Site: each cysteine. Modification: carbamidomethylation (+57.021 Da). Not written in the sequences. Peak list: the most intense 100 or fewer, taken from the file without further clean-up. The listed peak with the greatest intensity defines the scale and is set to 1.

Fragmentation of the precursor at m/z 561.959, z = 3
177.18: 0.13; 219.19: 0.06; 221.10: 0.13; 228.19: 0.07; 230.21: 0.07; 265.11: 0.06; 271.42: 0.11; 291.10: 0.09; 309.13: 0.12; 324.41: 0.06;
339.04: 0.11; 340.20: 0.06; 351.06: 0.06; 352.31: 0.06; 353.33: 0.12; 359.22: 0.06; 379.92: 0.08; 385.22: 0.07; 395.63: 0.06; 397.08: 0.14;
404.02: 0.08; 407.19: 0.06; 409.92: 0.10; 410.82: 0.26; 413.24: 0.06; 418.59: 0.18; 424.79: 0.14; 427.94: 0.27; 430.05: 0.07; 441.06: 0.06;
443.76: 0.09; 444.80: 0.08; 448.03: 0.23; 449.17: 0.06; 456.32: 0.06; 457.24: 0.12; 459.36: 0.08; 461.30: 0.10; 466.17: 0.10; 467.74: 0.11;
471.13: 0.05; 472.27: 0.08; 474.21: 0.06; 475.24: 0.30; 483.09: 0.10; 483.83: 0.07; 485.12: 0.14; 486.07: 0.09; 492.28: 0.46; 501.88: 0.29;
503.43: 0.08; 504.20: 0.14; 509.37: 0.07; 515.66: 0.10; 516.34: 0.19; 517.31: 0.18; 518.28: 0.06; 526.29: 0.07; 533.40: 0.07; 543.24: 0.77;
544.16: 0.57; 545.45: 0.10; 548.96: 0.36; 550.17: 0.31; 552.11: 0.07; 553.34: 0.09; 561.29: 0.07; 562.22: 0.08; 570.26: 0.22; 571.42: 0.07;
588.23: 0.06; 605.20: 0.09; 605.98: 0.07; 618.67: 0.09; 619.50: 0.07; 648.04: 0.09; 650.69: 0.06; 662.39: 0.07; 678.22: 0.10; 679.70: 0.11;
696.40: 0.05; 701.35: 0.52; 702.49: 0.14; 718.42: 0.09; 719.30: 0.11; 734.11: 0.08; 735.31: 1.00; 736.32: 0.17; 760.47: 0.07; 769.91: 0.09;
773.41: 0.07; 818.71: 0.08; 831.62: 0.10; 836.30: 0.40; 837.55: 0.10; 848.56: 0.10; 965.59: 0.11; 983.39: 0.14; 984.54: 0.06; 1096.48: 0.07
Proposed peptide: TKNILMFTGETEATK (very strong, 99%)
Molecular formula: C73H122N18O25S
Theoretical neutral mass: 1682.8549 Da
Protein match: RNA polymerase-associated protein CTR9 homolog (CTR9, Q6PD62)
Location: 885-899
Taxon: Homo sapiens
Annotated peaks: 735.31 -> y7+ | 701.35 -> b6+ | 492.28 -> y9++ | 836.30 -> y8+ | 475.24 -> b8++ | 448.03 -> y4+ | 570.26 -> b5+ | 418.59 -> y8++ | 736.32 -> y7+ M+1 | 424.79 -> b7++ | 504.20 -> b9++ | 983.39 -> y9+ | 702.49 -> b6+ M+1 | 457.24 -> b4+ | 678.22 -> y6+ | 466.17 -> b8-H2O++ | 618.67 -> b11++ | 571.42 -> b5+ M+1 | 984.54 -> y9+ M+1 | 449.17 -> y4+ M+1

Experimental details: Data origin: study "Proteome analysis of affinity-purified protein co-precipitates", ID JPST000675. In terms of species, the sample is from Homo sapiens. Sample details: strain: HEK293T; material: nucleosome/chromatin fraction; extract: affinity purification. The peptides come from proteins digested with trypsin. Fragment tolerance: 0.5 m/z.